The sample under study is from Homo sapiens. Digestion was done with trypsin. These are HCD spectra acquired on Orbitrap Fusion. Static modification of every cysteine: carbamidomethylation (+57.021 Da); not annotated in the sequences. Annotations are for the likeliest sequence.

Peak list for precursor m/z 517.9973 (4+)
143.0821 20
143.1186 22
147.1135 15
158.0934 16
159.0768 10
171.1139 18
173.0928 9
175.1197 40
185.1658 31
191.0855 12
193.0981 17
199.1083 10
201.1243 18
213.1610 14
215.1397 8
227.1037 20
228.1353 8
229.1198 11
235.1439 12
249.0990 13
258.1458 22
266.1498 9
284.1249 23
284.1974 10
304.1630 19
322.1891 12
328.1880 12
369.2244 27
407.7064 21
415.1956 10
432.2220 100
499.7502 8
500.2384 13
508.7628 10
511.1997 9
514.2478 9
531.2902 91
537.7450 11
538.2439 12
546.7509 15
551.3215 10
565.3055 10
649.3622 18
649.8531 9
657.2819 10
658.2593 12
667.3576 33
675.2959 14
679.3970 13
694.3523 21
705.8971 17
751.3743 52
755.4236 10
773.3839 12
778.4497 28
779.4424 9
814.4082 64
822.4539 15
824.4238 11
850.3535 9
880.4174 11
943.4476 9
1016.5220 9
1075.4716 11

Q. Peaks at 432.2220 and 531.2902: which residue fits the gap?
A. The residue matching the gap of 99.0682 is valine (V), residue mass 99.0684.

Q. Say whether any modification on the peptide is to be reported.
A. No reportable modification.

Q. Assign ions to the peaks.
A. 175.1197 -> y1, 304.1630 -> y2, 432.2220 -> y3, 531.2902 -> y4, 266.1498 -> y4++, 694.3523 -> y5, 751.3743 -> y6, 880.4174 -> y7, 675.2959 -> b5, 546.7509 -> b9++, 158.0934 -> y1-NH3, 415.1956 -> y3-NH3, 249.0990 -> b2-NH3, 511.1997 -> b4-NH3, 657.2819 -> b5-H2O, 658.2593 -> b5-NH3, 943.4476 -> b8-H2O, 1075.4716 -> b9-NH3, 537.7450 -> b9-H2O++, 538.2439 -> b9-NH3++, 159.0768 -> int(SA), 199.1083 -> int(PE-CO), 227.1037 -> int(PE), 228.1353 -> int(VQ), 284.1249 -> int(PEG)

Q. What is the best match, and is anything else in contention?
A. QHDFFKSAMPEGYVQER
ID confidence: 0.99
Also possible: none found